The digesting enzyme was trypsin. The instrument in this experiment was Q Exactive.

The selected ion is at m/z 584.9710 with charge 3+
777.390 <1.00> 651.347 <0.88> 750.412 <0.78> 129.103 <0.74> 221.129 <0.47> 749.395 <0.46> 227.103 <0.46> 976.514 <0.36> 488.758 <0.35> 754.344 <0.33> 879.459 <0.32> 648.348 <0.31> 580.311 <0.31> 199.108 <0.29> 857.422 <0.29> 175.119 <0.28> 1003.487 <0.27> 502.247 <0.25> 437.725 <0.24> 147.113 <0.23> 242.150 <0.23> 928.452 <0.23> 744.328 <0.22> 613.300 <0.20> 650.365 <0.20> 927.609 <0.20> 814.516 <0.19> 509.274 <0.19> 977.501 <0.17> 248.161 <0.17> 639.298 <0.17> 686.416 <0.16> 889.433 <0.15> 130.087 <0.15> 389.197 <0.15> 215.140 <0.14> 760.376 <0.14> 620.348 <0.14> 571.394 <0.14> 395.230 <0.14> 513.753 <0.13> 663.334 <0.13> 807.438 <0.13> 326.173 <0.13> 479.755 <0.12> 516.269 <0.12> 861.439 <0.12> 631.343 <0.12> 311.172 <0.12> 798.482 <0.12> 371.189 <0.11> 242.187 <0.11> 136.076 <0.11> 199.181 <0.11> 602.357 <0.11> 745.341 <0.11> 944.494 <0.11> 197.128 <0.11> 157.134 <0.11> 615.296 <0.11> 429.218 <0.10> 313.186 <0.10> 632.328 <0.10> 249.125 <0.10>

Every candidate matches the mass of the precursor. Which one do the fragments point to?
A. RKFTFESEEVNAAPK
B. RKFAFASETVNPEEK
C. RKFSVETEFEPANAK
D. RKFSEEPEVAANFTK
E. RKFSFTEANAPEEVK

D (RKFSEEPEVAANFTK).

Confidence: high
Assignments: 147.113 -> y1; 248.161 -> y2; 395.230 -> y3; 509.274 -> y4; 580.311 -> y5; 651.347 -> y6; 750.412 -> y7; 879.459 -> y8; 976.514 -> y9; 488.758 -> y9^2; 648.348 -> b5; 777.390 -> b6; 389.197 -> b6^2; 437.725 -> b7^2; 1003.487 -> b8; 502.247 -> b8^2; 129.103 -> y1-H2O; 130.087 -> y1-NH3; 479.755 -> y9-H2O^2; 857.422 -> b7-NH3; 620.348 -> a5; 749.395 -> a6; 199.108 -> EP-CO internal; 221.129 -> FT-CO internal; 227.103 -> EP internal; 242.150 -> VAA internal; 249.125 -> FT internal; 326.173 -> PEV internal